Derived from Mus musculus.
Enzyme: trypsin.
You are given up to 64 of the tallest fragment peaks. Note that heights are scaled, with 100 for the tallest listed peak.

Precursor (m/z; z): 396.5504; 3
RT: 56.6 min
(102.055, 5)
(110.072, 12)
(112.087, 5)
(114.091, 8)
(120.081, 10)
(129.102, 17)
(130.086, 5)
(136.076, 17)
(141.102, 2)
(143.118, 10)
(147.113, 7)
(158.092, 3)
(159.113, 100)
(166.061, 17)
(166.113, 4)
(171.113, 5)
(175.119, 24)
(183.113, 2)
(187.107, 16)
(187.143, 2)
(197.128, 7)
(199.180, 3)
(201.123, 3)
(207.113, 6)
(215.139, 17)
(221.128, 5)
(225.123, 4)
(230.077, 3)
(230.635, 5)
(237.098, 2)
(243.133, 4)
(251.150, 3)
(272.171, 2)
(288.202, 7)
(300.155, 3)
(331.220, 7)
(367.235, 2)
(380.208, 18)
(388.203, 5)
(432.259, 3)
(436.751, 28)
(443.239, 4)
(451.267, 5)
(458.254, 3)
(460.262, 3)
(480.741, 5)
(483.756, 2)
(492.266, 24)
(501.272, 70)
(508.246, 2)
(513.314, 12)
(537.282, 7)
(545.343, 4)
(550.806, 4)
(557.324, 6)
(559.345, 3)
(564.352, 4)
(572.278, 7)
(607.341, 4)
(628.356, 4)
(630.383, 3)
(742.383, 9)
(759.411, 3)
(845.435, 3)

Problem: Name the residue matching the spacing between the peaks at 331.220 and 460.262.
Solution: Observed 129.042, residue mass 129.043, matched to glutamate (E).

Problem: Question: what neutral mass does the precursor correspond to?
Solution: First m/z − 1.00728, then × 3: 1186.629 Da.

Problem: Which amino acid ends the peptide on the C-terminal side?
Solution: R = arginine.

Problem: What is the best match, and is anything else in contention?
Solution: SVELGLEERR
Estimated confidence: 99%

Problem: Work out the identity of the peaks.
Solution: immonium E = 102.06 | immonium R-17 = 112.09 | int. LG-28 = 143.12 | y1-17 = 158.09 | a2 = 159.11 | y2^2 = 166.11 | int. LG = 171.11 | y1 = 175.12 | b2 = 187.11 | int. EL-28 = 215.14 | int. EL-18 = 225.12 | y3^2 = 230.64 | int. EL = 243.13 | int. ELG = 300.16 | y2 = 331.22 | y6^2 = 380.21 | y7^2 = 436.75 | y3-17 = 443.24 | y3 = 460.26 | y8-18^2 = 492.27 | y8^2 = 501.27 | y9^2 = 550.81 | y4-17 = 572.28 | y6-17 = 742.38 | y6 = 759.41

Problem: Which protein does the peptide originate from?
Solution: Adenylate cyclase type 5 (Adcy5, P84309), residues 156 to 165.